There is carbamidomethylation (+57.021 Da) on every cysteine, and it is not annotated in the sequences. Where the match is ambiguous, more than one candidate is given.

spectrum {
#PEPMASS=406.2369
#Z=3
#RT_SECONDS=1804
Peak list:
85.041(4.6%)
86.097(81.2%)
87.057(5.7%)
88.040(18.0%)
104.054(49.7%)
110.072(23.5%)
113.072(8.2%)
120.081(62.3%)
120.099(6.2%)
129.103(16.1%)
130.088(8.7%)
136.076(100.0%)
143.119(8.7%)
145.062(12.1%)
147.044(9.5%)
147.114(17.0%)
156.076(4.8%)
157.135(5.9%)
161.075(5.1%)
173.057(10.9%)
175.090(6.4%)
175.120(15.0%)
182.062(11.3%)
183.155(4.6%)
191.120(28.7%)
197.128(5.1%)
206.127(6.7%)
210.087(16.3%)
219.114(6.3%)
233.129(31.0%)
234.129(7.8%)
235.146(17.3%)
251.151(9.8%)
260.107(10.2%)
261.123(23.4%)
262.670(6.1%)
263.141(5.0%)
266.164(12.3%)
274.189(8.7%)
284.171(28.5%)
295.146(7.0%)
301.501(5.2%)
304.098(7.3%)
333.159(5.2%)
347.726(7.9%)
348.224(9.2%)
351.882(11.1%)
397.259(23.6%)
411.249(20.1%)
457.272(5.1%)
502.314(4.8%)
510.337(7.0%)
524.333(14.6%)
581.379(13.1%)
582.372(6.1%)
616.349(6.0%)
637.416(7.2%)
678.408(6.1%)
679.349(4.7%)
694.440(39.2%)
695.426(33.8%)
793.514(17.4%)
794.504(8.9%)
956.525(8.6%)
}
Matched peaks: 175.120 y(1) +R | 274.189 y(2) +V | 411.249 y(3) +H | 206.127 y(3)²⁺ | 524.333 y(4) +L | 262.670 y(4)²⁺ | 637.416 y(5) +I | 694.440 y(6) +G | 347.726 y(6)²⁺ | 793.514 y(7) +V | 397.259 y(7)²⁺ | 351.882 y(9)³⁺ +PY | 261.123 b(2) +YP | 233.129 a(2) | 235.146 internal YV-CO | 251.151 internal LH | 263.141 internal YV | 86.097 Imm-L/I | 110.072 Imm-H | 136.076 Imm-Y
Candidates, best first:
#1 YPYVGILHVR (0.99)
Modified residues: none
Theoretical neutral mass: 1215.6764 Da
Share of listed intensity explained: 47%
Measured neutral mass: 1215.689 Da
Order not shown by the fragments: none

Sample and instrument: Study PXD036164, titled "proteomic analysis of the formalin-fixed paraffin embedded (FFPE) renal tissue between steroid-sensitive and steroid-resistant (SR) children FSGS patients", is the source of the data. The sample was sourced from Homo sapiens. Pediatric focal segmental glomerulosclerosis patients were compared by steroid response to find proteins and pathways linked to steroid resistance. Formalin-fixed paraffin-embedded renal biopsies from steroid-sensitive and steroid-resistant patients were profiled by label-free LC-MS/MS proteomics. Recorded for this sample: material: kidney biopsy, formalin-fixed paraffin-embedded; clinical group: focal segmental glomerulosclerosis (children). The enzyme used for digestion was trypsin. Peptides were fragmented with HCD and the spectra were recorded on Q Exactive HF.